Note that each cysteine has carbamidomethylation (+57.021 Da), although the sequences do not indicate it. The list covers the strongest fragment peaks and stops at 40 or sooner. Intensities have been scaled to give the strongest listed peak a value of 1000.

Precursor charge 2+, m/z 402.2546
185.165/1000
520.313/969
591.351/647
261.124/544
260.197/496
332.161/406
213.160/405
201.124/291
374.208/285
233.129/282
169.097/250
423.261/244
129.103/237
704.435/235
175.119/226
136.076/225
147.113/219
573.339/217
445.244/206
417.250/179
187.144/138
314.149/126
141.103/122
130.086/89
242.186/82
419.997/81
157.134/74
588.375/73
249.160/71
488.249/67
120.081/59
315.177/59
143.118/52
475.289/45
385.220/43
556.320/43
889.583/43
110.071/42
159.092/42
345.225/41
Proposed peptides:
- VLAPYLK | 99%
Formula: C40H66N8O9
Theoretical neutral mass: 802.4953 Da
Error: -0.8 ppm
Share of listed intensity explained: 78%
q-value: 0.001
Neutral mass: 802.495 Da
Order not fixed by the main ion series: none
Labelled peaks:
185.165/1000 (a(2))
520.313/969 (y(4))
591.351/647 (y(5))
261.124/544 (int PY)
260.197/496 (y(2))
332.161/406 (int APY)
213.160/405 (b(2))
201.124/291 (?)
374.208/285 (int PYL)
233.129/282 (int PY-CO)
169.097/250 (int AP)
423.261/244 (y(3))
129.103/237 (y(1)-H2O)
704.435/235 (y(6))
175.119/226 (?)
136.076/225 (Imm-Y)
147.113/219 (y(1))
573.339/217 (?)
445.244/206 (int LAPY)
417.250/179 (?)
187.144/138 (?)
314.149/126 (?)
141.103/122 (int AP-CO)
130.086/89 (y(1)-NH3)
242.186/82 (y(2)-H2O)
419.997/81 (?)
157.134/74 (?)
588.375/73 (?)
249.160/71 (?)
488.249/67 (?)
120.081/59 (?)
315.177/59 (?)
143.118/52 (?)
475.289/45 (?)
385.220/43 (?)
556.320/43 (?)
889.583/43 (?)
110.071/42 (?)
159.092/42 (?)
345.225/41 (?)

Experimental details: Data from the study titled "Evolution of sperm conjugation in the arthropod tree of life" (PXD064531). Experimental condition: organism: Cuerna striata; material: spermatostyles (pooled from several males); extract: SDS-PAGE gel slice, in-gel tryptic digest; fraction: gel slice 2. Peptides were produced with trypsin as the protease. The peptides were measured on Orbitrap Fusion Lumos.